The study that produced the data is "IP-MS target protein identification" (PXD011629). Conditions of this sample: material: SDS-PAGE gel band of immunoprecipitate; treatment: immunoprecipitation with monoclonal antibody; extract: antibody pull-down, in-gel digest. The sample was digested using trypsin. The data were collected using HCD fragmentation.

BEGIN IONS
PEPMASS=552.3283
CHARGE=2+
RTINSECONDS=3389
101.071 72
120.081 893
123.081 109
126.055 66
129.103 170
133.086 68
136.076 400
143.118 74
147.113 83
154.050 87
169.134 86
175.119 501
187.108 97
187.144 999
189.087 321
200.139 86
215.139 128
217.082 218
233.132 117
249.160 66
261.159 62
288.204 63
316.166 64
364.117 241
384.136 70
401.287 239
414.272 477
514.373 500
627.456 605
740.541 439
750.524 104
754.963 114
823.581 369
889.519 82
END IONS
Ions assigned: 175.12: y1 | 288.20: y2 | 401.29: y3 | 514.37: y4 | 627.46: y5 | 740.54: y6 | 217.08: b2 | 364.12: b3 | 823.58: y7-CH4SO | 189.09: a2
Candidate: SEM[Oxidation]LLLLLR (confidence 0.99)
Modifications: oxidation on M3; Elemental formula: C49H90N12O14S; Monoisotopic mass: 1102.6420 Da; Matched intensity: 43%; Source protein: Integrator complex subunit 10 (INTS10, Q9NVR2); Organism: Homo sapiens; Precursor neutral mass: 1102.642 Da